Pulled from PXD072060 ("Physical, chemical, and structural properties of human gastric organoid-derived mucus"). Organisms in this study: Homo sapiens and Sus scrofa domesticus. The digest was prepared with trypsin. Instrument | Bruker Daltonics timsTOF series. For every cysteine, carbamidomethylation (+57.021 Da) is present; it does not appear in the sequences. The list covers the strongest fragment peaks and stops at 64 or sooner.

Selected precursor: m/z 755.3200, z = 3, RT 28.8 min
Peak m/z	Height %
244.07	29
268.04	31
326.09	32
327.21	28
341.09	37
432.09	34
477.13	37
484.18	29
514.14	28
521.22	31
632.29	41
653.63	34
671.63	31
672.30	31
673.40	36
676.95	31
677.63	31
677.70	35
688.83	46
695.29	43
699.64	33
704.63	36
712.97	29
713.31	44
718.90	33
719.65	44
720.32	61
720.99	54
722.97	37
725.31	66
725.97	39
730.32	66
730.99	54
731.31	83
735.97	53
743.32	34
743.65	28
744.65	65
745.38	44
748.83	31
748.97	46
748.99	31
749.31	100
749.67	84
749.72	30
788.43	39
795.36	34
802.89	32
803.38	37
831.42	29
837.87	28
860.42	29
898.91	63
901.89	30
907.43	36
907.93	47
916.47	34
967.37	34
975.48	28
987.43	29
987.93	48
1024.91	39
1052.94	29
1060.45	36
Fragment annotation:
673.40  y6
788.43  y7 +D
632.29  y11++
688.83  y12++ +L
745.38  y13++ +L
802.89  y14++ +D
907.93  y16++ +H[+15.9949]G
987.93  y17++ +C
967.37  b16++
898.91  y16-H2O++
432.09  b3-H2O
749.31  p-H2O+++
Possible sequences:
#1 ECCH[+15.9949]GDLLECADDRADLAK | fair, 75%
#2 none of these | speculative, 25%
Neutral mass: 2262.938 Da